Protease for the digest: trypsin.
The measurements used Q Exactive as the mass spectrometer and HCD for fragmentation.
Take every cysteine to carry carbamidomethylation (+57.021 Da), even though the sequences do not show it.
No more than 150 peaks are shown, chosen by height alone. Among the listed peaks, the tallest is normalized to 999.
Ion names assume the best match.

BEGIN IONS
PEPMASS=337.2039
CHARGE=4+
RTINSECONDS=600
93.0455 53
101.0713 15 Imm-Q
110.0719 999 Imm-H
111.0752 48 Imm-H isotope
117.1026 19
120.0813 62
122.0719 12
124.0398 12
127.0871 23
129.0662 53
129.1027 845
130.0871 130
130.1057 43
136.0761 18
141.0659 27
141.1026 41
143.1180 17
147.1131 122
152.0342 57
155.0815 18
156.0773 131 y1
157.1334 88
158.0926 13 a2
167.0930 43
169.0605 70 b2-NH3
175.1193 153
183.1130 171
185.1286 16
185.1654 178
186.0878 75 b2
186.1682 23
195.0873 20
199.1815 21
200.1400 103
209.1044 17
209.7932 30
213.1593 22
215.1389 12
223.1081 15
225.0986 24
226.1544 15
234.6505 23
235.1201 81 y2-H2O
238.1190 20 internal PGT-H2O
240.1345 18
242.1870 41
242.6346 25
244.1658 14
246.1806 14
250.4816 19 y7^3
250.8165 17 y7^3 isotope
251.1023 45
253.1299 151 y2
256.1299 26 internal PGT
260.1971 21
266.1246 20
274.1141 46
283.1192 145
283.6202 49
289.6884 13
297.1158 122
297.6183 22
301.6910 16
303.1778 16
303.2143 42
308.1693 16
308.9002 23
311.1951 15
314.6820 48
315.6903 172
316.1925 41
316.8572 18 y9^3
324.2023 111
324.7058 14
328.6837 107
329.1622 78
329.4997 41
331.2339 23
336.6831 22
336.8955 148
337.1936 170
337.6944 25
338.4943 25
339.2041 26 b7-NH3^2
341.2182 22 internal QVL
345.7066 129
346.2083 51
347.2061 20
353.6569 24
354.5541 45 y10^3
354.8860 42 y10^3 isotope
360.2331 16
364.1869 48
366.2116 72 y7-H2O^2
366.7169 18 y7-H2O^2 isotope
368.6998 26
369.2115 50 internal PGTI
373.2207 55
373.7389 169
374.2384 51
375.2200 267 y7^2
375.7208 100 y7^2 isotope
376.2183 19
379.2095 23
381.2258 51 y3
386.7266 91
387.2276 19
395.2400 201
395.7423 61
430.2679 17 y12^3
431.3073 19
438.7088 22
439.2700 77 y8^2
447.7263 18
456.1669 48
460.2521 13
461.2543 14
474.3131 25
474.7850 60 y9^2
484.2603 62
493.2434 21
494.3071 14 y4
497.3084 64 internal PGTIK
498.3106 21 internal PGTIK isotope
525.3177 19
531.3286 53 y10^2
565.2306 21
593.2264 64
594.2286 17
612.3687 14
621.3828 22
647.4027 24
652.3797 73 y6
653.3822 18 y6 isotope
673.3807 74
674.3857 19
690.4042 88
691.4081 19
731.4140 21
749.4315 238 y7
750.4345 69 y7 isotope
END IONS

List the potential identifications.
GQVLAKPGTIKPH [0.99]

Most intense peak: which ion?
Peak at m/z 110.0719, assigned Imm-H: the immonium ion of histidine.